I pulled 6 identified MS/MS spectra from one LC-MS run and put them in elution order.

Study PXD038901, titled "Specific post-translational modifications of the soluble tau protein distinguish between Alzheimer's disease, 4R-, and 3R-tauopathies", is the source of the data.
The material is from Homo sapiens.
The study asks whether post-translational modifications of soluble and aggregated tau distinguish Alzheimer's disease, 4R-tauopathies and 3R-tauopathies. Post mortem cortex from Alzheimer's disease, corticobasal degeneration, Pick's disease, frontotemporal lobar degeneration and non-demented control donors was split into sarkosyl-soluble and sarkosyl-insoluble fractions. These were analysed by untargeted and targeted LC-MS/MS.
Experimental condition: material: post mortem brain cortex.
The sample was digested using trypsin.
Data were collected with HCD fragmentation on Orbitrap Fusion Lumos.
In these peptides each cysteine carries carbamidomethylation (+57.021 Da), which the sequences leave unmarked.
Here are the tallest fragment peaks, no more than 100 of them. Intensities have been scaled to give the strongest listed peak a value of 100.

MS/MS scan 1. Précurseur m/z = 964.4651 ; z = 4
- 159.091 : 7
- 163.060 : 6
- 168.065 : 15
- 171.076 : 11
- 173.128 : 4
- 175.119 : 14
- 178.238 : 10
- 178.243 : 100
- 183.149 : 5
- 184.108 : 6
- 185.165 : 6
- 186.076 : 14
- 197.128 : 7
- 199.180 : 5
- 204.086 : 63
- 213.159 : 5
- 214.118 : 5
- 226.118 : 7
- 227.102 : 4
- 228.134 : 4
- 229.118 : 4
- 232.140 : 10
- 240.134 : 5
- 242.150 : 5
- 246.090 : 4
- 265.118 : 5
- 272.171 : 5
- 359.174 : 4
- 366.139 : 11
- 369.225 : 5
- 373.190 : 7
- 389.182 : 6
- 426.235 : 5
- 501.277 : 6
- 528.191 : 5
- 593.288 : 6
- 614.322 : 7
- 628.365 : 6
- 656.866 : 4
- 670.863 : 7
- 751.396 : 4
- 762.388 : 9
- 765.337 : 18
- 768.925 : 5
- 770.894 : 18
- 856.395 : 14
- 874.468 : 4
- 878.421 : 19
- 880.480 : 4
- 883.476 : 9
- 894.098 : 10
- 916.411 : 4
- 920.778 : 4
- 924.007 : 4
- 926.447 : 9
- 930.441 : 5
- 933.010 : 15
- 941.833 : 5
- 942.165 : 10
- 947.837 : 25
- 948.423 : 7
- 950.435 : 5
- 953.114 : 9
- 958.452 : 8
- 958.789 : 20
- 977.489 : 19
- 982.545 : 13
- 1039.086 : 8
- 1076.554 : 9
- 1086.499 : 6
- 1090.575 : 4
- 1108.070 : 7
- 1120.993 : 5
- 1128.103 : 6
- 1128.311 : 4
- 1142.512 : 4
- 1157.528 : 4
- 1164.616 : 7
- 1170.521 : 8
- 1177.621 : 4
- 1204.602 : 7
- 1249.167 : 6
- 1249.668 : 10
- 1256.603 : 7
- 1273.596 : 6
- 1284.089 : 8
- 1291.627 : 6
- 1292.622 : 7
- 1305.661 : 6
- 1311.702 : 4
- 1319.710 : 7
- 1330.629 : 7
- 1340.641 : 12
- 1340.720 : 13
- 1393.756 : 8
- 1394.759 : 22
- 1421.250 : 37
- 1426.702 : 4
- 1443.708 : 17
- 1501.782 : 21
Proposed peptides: {"TDKGLLTFVDHLPVTQVVIGDTN[Glycan:HexNAc2Hex5]R": "90%"}
Modified residues: an N-glycan of composition HexNAc2Hex5 on N23; Chemical formula: C163H268N34O72; Error: -1.1 ppm; Share of listed intensity explained: 32%; Backbone bonds with an ion: 10 of 23; Protein: Contactin-associated protein 1 (CNTNAP1, P78357); Residues whose order the peaks leave open: T1-L6, T7-D10, P13-V14, T15-Q16, G20-N23
Matched peaks: y1 175.119; b6 628.365; b10 1090.575; b11(2+) 614.322; b12 1340.720; b12(2+) 670.863; b14(2+) 768.925; b16(2+) 883.476; b17(2+) 933.010; b18(2+) 982.545; b19(2+) 1039.086; y13-NH3 1394.759; b16-H2O(2+) 874.468; b17-H2O(2+) 924.007; HexNAc-2H2O 168.065; HexNAc-H2O 186.076; HexNAc 204.086; HexHexNAc 366.139; Hex2HexNAc 528.191; Y1(3+) 947.837; Y0(2+) 1319.710; Y1(2+) 1421.250; int PVTQ 426.235

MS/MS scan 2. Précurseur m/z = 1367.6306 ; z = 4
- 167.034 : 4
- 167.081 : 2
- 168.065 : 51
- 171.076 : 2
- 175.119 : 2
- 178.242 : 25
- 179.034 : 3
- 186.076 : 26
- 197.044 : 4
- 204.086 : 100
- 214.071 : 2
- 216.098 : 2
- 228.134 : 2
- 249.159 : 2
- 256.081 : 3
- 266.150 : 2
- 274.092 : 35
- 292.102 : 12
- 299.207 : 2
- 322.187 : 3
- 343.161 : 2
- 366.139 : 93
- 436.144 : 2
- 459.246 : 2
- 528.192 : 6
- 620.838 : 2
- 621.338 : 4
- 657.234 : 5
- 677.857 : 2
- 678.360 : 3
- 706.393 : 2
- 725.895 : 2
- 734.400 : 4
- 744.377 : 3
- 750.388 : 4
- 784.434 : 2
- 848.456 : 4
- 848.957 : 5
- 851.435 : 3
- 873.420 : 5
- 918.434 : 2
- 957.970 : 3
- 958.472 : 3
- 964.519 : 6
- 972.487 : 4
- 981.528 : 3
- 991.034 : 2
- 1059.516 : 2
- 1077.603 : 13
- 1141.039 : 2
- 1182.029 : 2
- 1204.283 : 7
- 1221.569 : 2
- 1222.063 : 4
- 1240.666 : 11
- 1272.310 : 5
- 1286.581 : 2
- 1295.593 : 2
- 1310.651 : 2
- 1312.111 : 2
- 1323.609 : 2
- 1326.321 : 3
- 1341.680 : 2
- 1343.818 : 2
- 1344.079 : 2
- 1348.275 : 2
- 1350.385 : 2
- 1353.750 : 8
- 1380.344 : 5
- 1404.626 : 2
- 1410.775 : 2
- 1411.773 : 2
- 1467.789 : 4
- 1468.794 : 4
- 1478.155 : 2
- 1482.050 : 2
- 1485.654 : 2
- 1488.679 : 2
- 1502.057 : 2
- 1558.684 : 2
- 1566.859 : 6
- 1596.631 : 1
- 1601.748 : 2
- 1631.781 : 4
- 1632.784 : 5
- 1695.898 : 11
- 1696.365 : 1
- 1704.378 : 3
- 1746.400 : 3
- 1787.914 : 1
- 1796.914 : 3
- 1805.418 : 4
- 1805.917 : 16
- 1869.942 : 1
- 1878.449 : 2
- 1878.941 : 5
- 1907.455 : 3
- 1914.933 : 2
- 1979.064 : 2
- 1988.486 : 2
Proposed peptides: {"SQGLNLHTLLYLGGVEPSVPLSPATN[Glycan:HexNAc4Hex5Fuc1NeuAc1]MSAHFR selected as M+1": "90%"}
Modified residues: an N-glycan of composition HexNAc4Hex5Fuc1NeuAc1 on N26; Chemical formula: C231H369N47O102S; Share of listed intensity explained: 72%; Backbone bonds with an ion: 15 of 31; Protein: Basement membrane-specific heparan sulfate proteoglycan core protein (HSPG2, P98160); Residues whose order the peaks leave open: S1-Q2, G3-H7, P17-V19, P20-A29
Matched peaks: y1 175.119; y2 322.187; y3 459.246; b2 216.098; b7 750.388; b8 851.435; b9 964.519; b10 1077.603; b11 1240.666; b11(2+) 620.838; b12 1353.750; b13 1410.775; b14 1467.789; b14(2+) 734.400; b15 1566.859; b16 1695.898; b16(2+) 848.456; b19 1979.064; b19-NH3(2+) 981.528; HexNAc-2H2O 168.065; HexNAc-H2O 186.076; HexNAc 204.086; NeuAc-H2O 274.092; NeuAc 292.102; HexHexNAc 366.139; Hex2HexNAc 528.192; HexHexNAcNeuAc 657.234; Y1(2+) 1805.418; Y1+Fuc(2+) 1878.449; int LN 228.134; int GGVE 343.161; b11(2+)+i 621.338; b16(2+)+i 848.957; b13+i 1411.773; b14+i 1468.794; Y1(2+)+i 1805.917; Y1+Fuc(2+)+i 1878.941

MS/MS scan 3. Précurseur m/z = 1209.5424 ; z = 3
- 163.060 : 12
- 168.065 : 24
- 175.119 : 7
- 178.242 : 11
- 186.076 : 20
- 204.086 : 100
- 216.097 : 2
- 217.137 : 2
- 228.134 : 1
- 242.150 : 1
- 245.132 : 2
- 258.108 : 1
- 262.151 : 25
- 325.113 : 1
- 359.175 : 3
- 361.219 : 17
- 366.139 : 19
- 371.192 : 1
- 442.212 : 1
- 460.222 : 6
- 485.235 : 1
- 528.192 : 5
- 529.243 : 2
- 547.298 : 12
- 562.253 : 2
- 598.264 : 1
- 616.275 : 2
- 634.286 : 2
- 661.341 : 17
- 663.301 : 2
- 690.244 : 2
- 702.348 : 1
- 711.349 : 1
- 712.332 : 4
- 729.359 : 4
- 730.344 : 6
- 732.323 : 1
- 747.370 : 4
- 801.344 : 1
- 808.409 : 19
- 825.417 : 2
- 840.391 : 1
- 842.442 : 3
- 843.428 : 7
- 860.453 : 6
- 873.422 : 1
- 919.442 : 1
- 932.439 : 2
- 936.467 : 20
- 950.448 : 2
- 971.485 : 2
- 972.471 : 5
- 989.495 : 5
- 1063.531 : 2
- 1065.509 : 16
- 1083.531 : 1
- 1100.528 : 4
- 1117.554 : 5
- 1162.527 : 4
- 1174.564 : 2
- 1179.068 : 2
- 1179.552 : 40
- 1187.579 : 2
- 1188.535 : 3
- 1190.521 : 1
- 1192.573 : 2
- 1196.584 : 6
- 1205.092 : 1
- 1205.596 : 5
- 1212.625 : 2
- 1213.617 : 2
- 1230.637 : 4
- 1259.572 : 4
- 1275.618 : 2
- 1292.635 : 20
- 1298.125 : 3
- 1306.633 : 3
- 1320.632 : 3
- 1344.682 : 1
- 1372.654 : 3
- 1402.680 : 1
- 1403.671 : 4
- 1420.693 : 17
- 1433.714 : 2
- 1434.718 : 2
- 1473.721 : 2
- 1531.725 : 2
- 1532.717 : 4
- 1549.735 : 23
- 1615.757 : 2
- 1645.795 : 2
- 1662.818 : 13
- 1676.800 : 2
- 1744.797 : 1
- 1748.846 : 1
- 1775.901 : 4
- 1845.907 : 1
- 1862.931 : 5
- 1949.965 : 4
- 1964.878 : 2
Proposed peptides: {"MLN[Glycan:HexNAc2Hex5]TSSLLEQLNEQFNWVSR selected as M+1": "90%"}
Modified residues: an N-glycan of composition HexNAc2Hex5 on N3; Chemical formula: C151H241N31O69S; Share of listed intensity explained: 85%; Backbone bonds with an ion: 17 of 19; Protein: Clusterin (CLU, P10909); Residues whose order the peaks leave open: M1-L2
Matched peaks: y1 175.119; y2 262.151; y3 361.219; y4 547.298; y5 661.341; y6 808.409; y7 936.467; y8 1065.509; y9 1179.552; y10 1292.635; y11 1420.693; y12 1549.735; y13 1662.818; y14 1775.901; y16 1949.965; b2 245.132; b3 359.175; b4 460.222; b6 634.286; b7 747.370; b8 860.453; b9 989.495; b10 1117.554; b11 1230.637; b12 1344.682; b13 1473.721; b15 1748.846; y7-NH3 919.442; y9-NH3 1162.527; y10-NH3 1275.618; y11-H2O 1402.680; y11-NH3 1403.671; y12-H2O 1531.725; y12-NH3 1532.717; y13-NH3 1645.795; y15-NH3 1845.907; b4-H2O 442.212; b5-H2O 529.243; b6-H2O 616.275; b7-H2O 729.359; b7-NH3 730.344; b8-H2O 842.442; b8-NH3 843.428; b9-H2O 971.485; b9-NH3 972.471; b10-NH3 1100.528; b11-H2O 1212.625; b11-NH3 1213.617; a2 217.137; HexNAc-2H2O 168.065; HexNAc-H2O 186.076; HexNAc 204.086; HexHexNAc 366.139; Hex2HexNAc 528.192; Y0(2+) 1205.092; Y1(2+) 1306.633; int NT 216.097; int LN 228.134; int QL 242.150; int EQ 258.108; int LEQ 371.192; int EQLN 485.235; Y0(2+)+i 1205.596

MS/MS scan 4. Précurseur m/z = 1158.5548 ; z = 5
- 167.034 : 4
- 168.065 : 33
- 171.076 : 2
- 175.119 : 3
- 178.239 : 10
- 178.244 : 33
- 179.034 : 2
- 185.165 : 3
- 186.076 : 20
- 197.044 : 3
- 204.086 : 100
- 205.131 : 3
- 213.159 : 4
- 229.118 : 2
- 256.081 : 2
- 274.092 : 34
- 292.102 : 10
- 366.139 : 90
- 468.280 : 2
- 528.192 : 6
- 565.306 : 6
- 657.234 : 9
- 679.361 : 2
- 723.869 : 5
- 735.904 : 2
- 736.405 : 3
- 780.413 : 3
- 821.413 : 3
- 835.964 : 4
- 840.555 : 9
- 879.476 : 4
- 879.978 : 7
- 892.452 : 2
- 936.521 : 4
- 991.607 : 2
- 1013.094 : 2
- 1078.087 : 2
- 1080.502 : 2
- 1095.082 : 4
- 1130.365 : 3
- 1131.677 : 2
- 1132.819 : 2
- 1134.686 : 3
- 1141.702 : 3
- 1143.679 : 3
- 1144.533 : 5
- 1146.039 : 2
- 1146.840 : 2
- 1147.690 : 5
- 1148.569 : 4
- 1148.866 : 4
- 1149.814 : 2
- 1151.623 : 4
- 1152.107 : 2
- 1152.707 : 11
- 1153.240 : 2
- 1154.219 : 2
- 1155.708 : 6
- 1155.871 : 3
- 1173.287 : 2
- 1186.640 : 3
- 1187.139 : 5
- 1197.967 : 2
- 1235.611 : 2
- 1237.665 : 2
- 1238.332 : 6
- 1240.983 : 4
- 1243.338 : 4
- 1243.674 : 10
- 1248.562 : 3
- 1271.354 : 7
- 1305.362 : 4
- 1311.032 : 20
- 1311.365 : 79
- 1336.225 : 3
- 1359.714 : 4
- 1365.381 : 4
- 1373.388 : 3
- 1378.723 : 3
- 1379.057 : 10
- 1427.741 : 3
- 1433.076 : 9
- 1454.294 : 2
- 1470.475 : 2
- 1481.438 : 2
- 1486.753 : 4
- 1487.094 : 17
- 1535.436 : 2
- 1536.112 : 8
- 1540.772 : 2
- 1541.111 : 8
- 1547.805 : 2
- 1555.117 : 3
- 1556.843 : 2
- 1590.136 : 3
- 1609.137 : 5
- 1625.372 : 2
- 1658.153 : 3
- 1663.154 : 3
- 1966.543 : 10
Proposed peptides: {"LVEAAEAHAQQLGQLALN[Glycan:HexNAc4Hex5Fuc1NeuAc1]LSSIILDVNQDRLTQR selected as M+1": "90%"}
Modified residues: an N-glycan of composition HexNAc4Hex5Fuc1NeuAc1 on N18; Chemical formula: C239H400N54O110; Share of listed intensity explained: 66%; Backbone bonds with an ion: 12 of 33; Protein: Laminin subunit alpha-5 (LAMA5, O15230); Residues whose order the peaks leave open: L1-V2, E3-H8, L12-Q14, A16-L19, S21-I22, L24-D25, V26-Q33
Matched peaks: y1 175.119; y9(2+) 565.306; y11(2+) 679.361; y12(2+) 735.904; y14(2+) 835.964; y15(2+) 879.476; y26(2+) 1454.294; b2 213.159; b8 821.413; b9 892.452; b11 1148.569; b14(2+) 723.869; b15(2+) 780.413; a2 185.165; HexNAc-2H2O 168.065; HexNAc-H2O 186.076; HexNAc 204.086; NeuAc-H2O 274.092; NeuAc 292.102; HexHexNAc 366.139; Hex2HexNAc 528.192; HexHexNAcNeuAc 657.234; Y0(3+) 1243.338; Y1(3+) 1311.032; Y1+Fuc(3+) 1359.714; Y2(3+) 1378.723; Y4(3+) 1486.753; Y5(3+) 1540.772; int VE 229.118; y12(2+)+i 736.405; y15(2+)+i 879.978; Y0(3+)+i 1243.674; Y1(3+)+i 1311.365; Y2(3+)+i 1379.057; Y4(3+)+i 1487.094; Y5(3+)+i 1541.111

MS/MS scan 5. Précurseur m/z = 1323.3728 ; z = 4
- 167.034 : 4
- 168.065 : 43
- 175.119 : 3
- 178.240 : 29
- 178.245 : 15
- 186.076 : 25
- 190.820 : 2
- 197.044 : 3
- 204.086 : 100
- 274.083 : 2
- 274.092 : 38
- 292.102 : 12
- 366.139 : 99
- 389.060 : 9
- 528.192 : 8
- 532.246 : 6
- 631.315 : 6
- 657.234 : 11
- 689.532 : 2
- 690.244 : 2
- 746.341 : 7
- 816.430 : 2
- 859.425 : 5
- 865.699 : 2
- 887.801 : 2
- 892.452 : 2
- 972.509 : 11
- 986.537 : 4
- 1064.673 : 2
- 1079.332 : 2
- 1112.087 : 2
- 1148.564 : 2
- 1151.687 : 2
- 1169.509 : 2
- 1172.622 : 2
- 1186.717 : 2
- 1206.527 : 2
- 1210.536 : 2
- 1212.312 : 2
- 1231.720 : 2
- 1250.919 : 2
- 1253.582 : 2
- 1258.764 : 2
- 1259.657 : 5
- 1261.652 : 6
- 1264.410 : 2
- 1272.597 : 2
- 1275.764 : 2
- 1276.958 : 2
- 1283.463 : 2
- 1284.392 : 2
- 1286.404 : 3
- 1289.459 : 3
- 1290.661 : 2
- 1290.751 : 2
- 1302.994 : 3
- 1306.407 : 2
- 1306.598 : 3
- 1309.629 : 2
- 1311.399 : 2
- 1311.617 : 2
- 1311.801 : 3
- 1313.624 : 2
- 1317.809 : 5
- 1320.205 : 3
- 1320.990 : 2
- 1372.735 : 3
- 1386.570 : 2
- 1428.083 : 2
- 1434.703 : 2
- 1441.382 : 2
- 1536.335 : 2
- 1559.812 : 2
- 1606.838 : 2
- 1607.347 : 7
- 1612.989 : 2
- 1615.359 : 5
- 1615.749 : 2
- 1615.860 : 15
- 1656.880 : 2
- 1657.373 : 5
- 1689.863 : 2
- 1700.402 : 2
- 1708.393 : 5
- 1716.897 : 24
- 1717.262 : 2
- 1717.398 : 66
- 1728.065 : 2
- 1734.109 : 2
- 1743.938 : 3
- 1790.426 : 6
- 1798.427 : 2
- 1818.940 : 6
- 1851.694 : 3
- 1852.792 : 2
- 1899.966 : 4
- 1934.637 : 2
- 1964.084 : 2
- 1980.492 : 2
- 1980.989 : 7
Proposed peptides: {"LVEAAEAHAQQLGQLALNLSSIILDVNQDR, glycosylated (about 2061 Da of glycan, composition uncertain)": "90%"}
Matched peaks: y1 175.119; y4 532.246; y5 631.315; y6 746.341; y7 859.425; y8 972.509; y10 1172.622; y11 1259.657; y12 1372.735; b9 892.452; b11 1148.564; b12 1261.652; b15 1559.812; b17 1743.938; HexNAc-2H2O 168.065; HexNAc-H2O 186.076; HexNAc 204.086; HexHexNAc 366.139; Hex2HexNAc 528.192; Y0(2+) 1615.359; Y1(2+) 1716.897; Y4(2+) 1980.492; Y0(2+)+i 1615.860; Y1(2+)+i 1717.398; Y4(2+)+i 1980.989

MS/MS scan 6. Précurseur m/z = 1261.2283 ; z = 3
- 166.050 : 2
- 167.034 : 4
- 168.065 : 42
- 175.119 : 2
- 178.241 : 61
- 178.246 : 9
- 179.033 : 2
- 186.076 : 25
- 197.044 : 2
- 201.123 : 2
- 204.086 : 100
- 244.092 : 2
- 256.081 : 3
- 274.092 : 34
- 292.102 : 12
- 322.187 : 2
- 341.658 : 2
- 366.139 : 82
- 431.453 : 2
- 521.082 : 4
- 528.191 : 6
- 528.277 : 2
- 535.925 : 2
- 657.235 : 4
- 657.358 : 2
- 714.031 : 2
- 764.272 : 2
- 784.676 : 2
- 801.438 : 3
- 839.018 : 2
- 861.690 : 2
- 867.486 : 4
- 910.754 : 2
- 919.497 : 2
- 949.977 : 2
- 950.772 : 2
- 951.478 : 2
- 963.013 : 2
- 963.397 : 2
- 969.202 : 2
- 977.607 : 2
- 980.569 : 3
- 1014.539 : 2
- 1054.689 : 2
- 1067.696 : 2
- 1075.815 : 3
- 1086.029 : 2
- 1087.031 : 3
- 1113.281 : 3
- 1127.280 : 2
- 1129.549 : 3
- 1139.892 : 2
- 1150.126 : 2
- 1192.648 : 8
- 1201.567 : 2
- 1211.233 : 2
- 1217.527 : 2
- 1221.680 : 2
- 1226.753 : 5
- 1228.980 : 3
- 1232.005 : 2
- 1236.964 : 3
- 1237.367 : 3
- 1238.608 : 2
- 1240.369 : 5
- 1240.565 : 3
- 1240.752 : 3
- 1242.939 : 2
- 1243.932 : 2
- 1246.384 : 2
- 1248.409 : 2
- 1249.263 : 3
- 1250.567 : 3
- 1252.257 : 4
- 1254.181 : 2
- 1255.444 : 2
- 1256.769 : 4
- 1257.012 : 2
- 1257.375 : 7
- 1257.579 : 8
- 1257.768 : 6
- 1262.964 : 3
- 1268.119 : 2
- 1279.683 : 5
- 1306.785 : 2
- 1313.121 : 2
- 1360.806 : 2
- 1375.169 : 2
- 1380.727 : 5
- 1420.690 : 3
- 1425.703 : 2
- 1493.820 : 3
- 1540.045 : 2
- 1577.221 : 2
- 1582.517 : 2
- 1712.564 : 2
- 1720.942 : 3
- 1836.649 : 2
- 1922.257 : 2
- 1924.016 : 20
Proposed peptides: {"LNLTSPDLFWLVFR carrying about 2061 Da of N-glycan of unsettled composition": "90%"}
Matched peaks: y1 175.119; y2 322.187; y6 867.486; y7 980.569; y9 1192.648; y10 1279.683; y11 1380.727; y12 1493.820; HexNAc-2H2O 168.065; HexNAc-H2O 186.076; HexNAc 204.086; HexHexNAc 366.139; Hex2HexNAc 528.191; Y0 1720.942; Y1 1924.016